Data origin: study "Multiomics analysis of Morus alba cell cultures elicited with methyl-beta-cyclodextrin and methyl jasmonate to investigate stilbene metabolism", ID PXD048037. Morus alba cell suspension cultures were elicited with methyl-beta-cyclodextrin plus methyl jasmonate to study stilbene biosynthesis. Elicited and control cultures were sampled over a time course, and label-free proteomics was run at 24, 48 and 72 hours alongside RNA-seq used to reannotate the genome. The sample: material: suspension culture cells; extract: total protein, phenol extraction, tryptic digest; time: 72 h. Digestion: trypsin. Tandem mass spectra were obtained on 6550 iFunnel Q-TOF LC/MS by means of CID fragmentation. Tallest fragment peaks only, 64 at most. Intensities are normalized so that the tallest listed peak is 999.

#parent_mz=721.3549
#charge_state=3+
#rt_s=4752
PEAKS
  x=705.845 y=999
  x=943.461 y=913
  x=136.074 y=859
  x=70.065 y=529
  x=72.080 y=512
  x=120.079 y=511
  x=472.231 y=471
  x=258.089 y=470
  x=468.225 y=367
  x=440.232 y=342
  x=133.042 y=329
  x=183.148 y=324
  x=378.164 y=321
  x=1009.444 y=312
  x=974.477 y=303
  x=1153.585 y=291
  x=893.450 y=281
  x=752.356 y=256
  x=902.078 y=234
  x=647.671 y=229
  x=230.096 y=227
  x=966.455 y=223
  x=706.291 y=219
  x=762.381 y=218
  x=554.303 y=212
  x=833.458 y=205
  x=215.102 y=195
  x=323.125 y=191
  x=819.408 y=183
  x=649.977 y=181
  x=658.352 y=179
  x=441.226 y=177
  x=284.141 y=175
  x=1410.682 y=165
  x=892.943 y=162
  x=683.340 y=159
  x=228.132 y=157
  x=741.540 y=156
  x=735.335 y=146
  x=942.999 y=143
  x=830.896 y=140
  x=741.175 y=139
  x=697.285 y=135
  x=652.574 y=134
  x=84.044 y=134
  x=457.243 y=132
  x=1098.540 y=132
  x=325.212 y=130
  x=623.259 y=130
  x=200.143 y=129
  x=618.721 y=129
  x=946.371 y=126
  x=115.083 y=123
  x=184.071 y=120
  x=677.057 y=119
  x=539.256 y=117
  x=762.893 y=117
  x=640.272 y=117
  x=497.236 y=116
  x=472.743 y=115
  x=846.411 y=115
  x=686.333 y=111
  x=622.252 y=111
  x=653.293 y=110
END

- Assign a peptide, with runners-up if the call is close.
  VDYFNLPC(cam)PIPYEEIHR
Estimated confidence: firm
Other possibilities: nothing close

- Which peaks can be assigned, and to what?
  554.303 -> y4, 683.340 -> y5, 846.411 -> y6, 943.461 -> y7, 472.231 -> y7²⁺, 1153.585 -> y9, 1410.682 -> y11, 705.845 -> y11²⁺, 762.381 -> y12²⁺, 819.408 -> y13²⁺, 892.943 -> y14²⁺, 974.477 -> y15²⁺, 215.102 -> b2, 378.164 -> b3, 752.356 -> b6, 1009.444 -> b8, 622.252 -> b5-NH3, 735.335 -> b6-NH3, 228.132 -> int(NL), 230.096 -> int(PC(cam)-CO), 258.089 -> int(PC(cam)), 468.225 -> int(LPC(cam)P), 70.065 -> immonium P, 72.080 -> immonium V, 84.044 -> immonium E-H2O, 120.079 -> immonium F, 133.042 -> immonium C(cam), 136.074 -> immonium Y, 893.450 -> y14²⁺ isotope

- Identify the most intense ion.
  m/z 705.845 = y11²⁺; the last 11 residues (PCPIPYEEIHR), charge 2+.